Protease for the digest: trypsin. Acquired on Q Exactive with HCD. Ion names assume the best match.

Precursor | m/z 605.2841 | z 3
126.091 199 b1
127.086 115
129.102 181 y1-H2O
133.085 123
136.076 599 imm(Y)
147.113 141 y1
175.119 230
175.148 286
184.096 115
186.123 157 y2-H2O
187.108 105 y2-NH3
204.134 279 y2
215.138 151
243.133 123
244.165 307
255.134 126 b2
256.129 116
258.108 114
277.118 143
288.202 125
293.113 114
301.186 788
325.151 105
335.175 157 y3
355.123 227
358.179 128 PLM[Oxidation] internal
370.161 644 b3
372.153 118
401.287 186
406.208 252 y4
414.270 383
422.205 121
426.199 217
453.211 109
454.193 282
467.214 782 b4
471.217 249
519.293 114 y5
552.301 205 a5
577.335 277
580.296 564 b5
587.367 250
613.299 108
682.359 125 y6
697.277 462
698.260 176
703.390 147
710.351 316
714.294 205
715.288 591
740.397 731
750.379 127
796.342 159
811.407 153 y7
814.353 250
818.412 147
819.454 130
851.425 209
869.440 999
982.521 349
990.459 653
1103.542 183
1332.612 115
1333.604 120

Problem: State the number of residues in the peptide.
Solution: Peptide length = 15 residues.

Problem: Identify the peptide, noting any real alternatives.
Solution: {"[Delta:H(2)C(2)]-VEDPLM[Oxidation]FEEYIAMGK": "good"}

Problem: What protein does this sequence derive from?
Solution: Larval serum protein 1 alpha chain (Lsp1alpha, P11995), residues 46 to 60.

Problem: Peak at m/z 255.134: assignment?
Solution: That peak, m/z 255.134, is b2: the first 2 residues (VE), charge 1+.

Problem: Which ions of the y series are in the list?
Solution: y1, y2, y3, y4, y5, y6 and y7.